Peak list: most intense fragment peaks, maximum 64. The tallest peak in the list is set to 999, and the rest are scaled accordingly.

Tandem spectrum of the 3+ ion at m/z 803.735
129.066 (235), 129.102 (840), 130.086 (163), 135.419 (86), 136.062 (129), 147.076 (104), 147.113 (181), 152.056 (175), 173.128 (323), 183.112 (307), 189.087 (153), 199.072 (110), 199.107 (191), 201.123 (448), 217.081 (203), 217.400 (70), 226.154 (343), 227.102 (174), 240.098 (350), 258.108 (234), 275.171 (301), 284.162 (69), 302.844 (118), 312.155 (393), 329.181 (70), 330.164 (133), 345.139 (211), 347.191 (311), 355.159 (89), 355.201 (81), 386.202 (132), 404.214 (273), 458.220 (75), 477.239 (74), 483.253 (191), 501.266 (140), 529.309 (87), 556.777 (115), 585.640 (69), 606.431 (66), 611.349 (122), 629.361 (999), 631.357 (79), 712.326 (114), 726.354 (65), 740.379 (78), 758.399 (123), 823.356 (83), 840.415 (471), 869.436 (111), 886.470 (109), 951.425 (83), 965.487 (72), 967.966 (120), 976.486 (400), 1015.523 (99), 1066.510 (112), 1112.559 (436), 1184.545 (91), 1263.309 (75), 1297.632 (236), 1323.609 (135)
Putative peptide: LSEQPEERAEKPEQEPKEGAK (99%)
Mods: none; Elemental formula: C101H165N29O39; Theoretical neutral mass: 2408.1819 Da; Matched intensity: 76%; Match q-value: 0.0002; Measured neutral mass: 2408.183 Da
Interpreted peaks: internal GA 129.066; y1-H2O 129.102; y1-NH3 130.086; y1 147.113; a2 173.128; b2-H2O 183.112; internal SE-CO 189.087; internal SE-H2O 199.072; internal PE-CO 199.107; b2 201.123; internal SE 217.081; internal KP 226.154; internal PE 227.102; internal EQ-H2O 240.098; internal EQ 258.108; y3 275.171; b3-H2O 312.155; internal AEK 329.181; b3 330.164; internal SEQ 345.139; internal EQP 355.159; y4-H2O 386.202; y4 404.214; b4 458.220; internal KPEQ 483.253; y10++ 556.777; y6-H2O 611.349; y6 629.361; internal PEERAE 712.326; y7-H2O 740.379; y7 758.399; y8-NH3 869.436; y8 886.470; y17-NH3++ 967.966; y17++ 976.486; y9 1015.523; y10 1112.559; b11 1297.632

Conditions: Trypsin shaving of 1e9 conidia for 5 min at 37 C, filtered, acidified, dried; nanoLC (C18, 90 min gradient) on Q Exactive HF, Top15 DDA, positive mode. The sample: material: conidial surface peptides (trypsin shaving); medium: potato dextrose agar. Digestion protease: trypsin. Spectra were acquired on Q Exactive HF.